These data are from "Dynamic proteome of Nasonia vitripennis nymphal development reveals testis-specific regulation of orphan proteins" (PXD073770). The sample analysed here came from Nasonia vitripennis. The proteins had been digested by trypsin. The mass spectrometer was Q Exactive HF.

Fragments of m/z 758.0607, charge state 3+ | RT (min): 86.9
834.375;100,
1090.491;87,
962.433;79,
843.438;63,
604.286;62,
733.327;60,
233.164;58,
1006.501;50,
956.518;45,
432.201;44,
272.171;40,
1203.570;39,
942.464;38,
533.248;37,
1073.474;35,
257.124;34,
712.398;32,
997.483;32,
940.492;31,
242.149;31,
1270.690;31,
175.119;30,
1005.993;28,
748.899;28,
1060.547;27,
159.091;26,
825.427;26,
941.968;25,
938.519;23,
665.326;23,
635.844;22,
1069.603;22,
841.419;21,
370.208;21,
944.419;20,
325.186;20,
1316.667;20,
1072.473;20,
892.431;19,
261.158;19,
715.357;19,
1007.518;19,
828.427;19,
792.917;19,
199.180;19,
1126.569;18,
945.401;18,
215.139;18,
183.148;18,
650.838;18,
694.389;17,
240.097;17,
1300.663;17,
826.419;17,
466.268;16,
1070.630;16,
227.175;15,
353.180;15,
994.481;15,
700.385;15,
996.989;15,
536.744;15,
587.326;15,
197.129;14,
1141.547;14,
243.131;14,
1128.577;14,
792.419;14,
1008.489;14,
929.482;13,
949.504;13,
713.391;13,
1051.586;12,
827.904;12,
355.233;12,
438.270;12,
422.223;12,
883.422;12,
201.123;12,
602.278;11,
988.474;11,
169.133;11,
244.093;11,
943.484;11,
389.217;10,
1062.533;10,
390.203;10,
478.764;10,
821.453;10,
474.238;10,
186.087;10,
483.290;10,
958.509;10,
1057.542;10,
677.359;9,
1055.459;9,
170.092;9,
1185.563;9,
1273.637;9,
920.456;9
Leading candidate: QGALIASAMILIQQTEATC[+57.0215]PR, 0.90
Modified residues: carbamidomethylation on C19
Calculated mass: 2271.1715 Da
Precursor error: -4.9 ppm
Matched intensity: 51%
Backbone bonds with an ion: 17 of 20
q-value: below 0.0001
Protein's organism: Nasonia vitripennis
Precursor neutral mass: 2271.160 Da
Ions assigned: y7 = 834.375 | y9 = 1090.491 | y8 = 962.433 | b9 = 843.438 | y5 = 604.286 | y6 = 733.327 | b10 = 956.518 | y3 = 432.201 | y2 = 272.171 | y10 = 1203.570 | y4 = 533.248 | y9-17 = 1073.474 | b3 = 257.124 | b8 = 712.398 | int(IQ) = 242.149 | y1 = 175.119 | b9-18 = 825.427 | b10-18 = 938.519 | b11 = 1069.603 | b4 = 370.208 | y8-18 = 944.419 | y11 = 1316.667 | y9-18 = 1072.473 | int(LI-28) = 199.180 | y8-17 = 945.401 | b8-18 = 694.389 | b3-17 = 240.097 | b5-17 = 466.268 | int(LI) = 227.175 | b4-17 = 353.180 | y9-18^2 = 536.744 | b11-18 = 1051.586 | int(LIQ) = 355.233 | y17-17^2 = 943.484 | b2 = 186.087 | b5 = 483.290 | y10-18 = 1185.563